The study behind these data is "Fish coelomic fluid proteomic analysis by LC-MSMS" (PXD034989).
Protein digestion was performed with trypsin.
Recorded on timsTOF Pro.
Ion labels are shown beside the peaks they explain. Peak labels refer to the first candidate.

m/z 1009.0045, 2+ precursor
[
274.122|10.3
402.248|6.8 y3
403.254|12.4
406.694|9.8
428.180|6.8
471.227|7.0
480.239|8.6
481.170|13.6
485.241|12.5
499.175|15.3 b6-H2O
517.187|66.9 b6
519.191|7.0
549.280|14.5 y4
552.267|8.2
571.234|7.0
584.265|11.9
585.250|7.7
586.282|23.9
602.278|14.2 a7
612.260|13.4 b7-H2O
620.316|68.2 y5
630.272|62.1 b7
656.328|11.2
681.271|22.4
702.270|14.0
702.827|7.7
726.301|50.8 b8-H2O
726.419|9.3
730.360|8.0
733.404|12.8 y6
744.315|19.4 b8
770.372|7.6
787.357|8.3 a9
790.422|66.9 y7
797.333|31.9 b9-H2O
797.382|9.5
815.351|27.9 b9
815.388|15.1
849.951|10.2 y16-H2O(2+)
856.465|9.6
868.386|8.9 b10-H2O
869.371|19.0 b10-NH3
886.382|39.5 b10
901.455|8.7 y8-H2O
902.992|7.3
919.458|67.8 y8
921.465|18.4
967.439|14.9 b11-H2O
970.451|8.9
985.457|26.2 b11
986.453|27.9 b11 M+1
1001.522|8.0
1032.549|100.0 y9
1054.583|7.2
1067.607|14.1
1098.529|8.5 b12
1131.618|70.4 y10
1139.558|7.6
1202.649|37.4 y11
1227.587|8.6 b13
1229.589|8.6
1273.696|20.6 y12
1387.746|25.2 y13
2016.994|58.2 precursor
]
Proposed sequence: DGGATDINAAVLEGIAM(+15.99)LNR (prob. 99%)
Modifications: oxidation on M17; Chemical formula: C83H141N25O31S; Theoretical neutral mass: 2015.9946 Da; Error: -0.1 ppm; Intensity explained: 75%; Bonds covered: 12 of 19; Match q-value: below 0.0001; Precursor neutral mass: 2015.994 Da; Order not shown by the fragments: D1-D6, L18-R20